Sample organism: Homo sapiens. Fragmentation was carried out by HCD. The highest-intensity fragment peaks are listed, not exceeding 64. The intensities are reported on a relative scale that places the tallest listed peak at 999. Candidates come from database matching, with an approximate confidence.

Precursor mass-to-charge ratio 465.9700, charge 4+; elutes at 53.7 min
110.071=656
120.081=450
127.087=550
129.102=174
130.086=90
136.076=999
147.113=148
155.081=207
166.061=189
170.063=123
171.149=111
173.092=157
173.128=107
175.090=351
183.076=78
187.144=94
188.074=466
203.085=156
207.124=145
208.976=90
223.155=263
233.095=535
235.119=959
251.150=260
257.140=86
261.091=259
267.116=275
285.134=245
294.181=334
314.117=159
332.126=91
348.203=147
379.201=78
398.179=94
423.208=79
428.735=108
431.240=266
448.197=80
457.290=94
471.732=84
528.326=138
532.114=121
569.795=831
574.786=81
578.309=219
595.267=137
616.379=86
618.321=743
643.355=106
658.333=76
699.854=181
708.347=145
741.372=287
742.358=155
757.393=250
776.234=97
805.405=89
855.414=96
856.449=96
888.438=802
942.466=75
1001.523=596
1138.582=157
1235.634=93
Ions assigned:
* 147.113 = y1 +K
* 294.181 = y2 +F
* 431.240 = y3 +H
* 578.309 = y4 +F
* 741.372 = y5 +Y
* 888.438 = y6 +F
* 1001.523 = y7 +I
* 1138.582 = y8 +H
* 569.795 = y8++
* 1235.634 = y9 +P
* 618.321 = y9++
* 699.854 = y10++ +Y
* 261.091 = b2 +ME
* 332.126 = b3 +A
* 129.102 = y1-H2O
* 130.086 = y1-NH3
* 314.117 = b3-H2O
* 233.095 = a2
* 175.090 = int(AM-CO)
* 203.085 = int(AM)
* 207.124 = int(PH-CO)
* 223.155 = int(HI-CO)
* 235.119 = int(PH)
* 251.150 = int(HI)
* 257.140 = int(FH-CO)
* 285.134 = int(FH)
* 348.203 = int(PHI)
* 398.179 = int(YPH)
* 448.197 = int(YFH)
* 595.267 = int(FYFH)
* 658.333 = int(PHIFY)
* 805.405 = int(PHIFYF)
* 110.071 = H immonium
* 120.081 = F immonium
* 136.076 = Y immonium
Rank 1: MEAMYPHIFYFHFK (0.99)
Calculated monoisotopic mass: 1859.8528 Da
Explained intensity: 72%
Cleavages seen: 12 of 13